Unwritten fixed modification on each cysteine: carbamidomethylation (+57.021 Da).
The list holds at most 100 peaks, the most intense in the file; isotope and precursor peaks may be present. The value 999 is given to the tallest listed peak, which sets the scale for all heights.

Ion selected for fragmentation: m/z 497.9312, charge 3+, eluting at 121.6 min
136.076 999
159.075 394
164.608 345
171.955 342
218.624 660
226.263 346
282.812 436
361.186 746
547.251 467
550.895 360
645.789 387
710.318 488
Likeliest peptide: SANIALVLYADGER 90%
Modifications: none
Chemical formula: C65H106N18O22
Error: -0.8 ppm
Source protein: Large ribosomal subunit protein uL2 (rplB, B4F1I7)
Organism: Proteus mirabilis
Order not shown by the fragments: S1-A2, N3-L8, A10-D11, G12-R14
Peaks accounted for: Imm-Y = 136.076; y3 = 361.186; y6 = 710.318; y5 = 547.251; b2 = 159.075

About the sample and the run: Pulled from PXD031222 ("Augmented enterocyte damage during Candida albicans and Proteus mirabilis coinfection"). The study's record names Candida albicans and Proteus mirabilis HI4320. Sample details: strain: HI4320; medium: KBM cell culture medium; treatment: none (unconditioned medium); time: 5 h. Digestion protease: trypsin. Source instrument: Q Exactive HF.